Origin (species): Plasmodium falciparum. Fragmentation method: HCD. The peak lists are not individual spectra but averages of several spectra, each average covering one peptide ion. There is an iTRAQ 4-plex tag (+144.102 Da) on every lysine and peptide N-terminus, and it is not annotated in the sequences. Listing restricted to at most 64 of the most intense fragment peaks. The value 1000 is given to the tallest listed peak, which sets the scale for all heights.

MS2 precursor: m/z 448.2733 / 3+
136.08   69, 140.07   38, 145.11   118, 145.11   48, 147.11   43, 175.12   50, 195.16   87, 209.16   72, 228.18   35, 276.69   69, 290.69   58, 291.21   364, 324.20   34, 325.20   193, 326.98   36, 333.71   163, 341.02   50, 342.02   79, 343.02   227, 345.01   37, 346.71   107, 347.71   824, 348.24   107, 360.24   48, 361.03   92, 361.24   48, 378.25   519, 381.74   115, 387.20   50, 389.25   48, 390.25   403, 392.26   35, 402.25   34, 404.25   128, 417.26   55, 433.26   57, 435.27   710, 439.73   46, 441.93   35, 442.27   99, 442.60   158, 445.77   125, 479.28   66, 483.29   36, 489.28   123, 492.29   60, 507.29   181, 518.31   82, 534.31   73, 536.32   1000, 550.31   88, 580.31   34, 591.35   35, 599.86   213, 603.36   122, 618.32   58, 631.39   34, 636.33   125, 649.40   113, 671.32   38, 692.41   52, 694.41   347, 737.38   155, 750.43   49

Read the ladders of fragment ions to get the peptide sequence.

A precursor at m/z 448.2733 with charge 3+ means a neutral mass of 1341.798 Da.

Reading from the C-terminal end, the y series starts at water plus a proton (19.018):
y1 291.21: +272.19 = K(+144.10)
y2 378.25: +87.04 = S
y3 435.27: +57.02 = G
y4 536.32: +101.05 = T
y5 649.40: +113.08 = L/I
Mass difference, last y ion to MH+: 693.41 = an unassigned stretch

Result: [gap 693.41]LTGSK, incomplete where a mass is shown. L = Leu or Ile.

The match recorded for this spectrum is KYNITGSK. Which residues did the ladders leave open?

693.41 Da is (+144.10)-K(+144.10)YN, whose residues add up to 693.405.
Its calculated mass is 1341.798 Da, and the precursor gives 1341.798.

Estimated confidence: firm
Interpreted peaks: 136.08 is Imm-Y, 145.11 is whole tag, 209.16 is b1^2+, 290.69 is b2^2+, 291.21 is y1, 347.71 is b3^2+, 360.24 is y2-H2O, 378.25 is y2, 404.25 is b4^2+, 417.26 is y3-H2O, 435.27 is y3, 442.27 is prec-H2O^3+, 442.60 is prec-NH3^3+, 445.77 is b5-H2O^2+, 483.29 is b6^2+, 518.31 is y4-H2O, 536.32 is y4, 631.39 is y5-H2O, 649.40 is y5, 694.41 is b3